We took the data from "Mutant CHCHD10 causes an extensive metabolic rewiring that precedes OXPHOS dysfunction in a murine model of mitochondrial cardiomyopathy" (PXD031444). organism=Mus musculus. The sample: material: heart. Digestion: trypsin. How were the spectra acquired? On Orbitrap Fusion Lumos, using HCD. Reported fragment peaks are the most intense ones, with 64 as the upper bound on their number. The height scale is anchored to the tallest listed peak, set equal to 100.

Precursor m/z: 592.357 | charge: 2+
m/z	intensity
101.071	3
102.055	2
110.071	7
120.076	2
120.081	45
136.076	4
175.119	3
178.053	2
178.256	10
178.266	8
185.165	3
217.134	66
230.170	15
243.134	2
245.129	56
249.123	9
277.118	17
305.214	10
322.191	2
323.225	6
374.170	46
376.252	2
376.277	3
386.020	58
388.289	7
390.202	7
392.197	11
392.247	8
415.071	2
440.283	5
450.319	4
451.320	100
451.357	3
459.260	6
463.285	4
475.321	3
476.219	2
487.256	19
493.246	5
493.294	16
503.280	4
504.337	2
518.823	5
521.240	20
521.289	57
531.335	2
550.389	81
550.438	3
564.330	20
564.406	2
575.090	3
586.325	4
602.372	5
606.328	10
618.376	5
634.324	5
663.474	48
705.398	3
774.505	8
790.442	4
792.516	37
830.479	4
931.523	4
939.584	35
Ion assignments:
451.320,y1
550.389,y2
217.134,a2
245.129,b2
663.474,y3
374.170,internal-PFE
120.081,imm. F
792.516,y4
939.584,y5
521.240,b4
487.256,internal-PFEL
277.118,internal-FE
392.197,b3
305.214,whole tag
606.328,a5
249.123,internal-FE-28
774.505,y4-18
390.202,internal-FEL
493.246,a4
518.823,y6^2
634.324,b5
586.325,internal-PFELV
243.134,internal-EL
102.055,imm. E
Leading candidate: FPFELVK[+304.2071] [85%] or FPFEIVK[+304.2071] [15%]
PTMs: a TMTpro tag on K7; Intensity explained: 68%; Bonds covered: 6 of 6; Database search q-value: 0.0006; Measured neutral mass: 1182.699 Da